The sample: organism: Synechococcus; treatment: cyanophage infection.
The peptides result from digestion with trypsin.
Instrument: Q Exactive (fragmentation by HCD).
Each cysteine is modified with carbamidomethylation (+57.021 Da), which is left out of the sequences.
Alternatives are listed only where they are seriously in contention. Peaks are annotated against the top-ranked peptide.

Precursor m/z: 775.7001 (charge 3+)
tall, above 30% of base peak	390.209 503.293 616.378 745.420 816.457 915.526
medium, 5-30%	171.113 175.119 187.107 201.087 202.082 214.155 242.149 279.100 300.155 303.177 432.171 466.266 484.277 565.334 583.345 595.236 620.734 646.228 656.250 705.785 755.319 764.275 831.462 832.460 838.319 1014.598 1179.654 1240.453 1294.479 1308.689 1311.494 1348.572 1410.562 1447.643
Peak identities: 175.119 is y1 +R; 303.177 is y2 +Q; 390.209 is y3 +S; 503.293 is y4 +I; 616.378 is y5 +L; 745.420 is y6 +E; 816.457 is y7 +A; 915.526 is y8 +V; 1014.598 is y9 +V; 202.082 is b2 +NS; 432.171 is b4 +TE; 595.236 is b5 +Y; 838.319 is b7 +DQ; 1240.453 is b11; 1311.494 is b12 +A; 1410.562 is b13 +V; 1294.479 is b12-NH3; 171.113 is AV internal; 201.087 is AE internal; 300.155 is VAE internal
Match: NSTEYDQSAEDAVVAELISQR
Assignment confidence: near certain, 99%
Chemical formula: C96H153N27O40
Monoisotopic mass: 2324.0768 Da
Precursor error: +0.7 ppm
Intensity explained: 72%
Bond coverage: 14 of 20
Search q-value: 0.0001
Observed mass: 2324.078 Da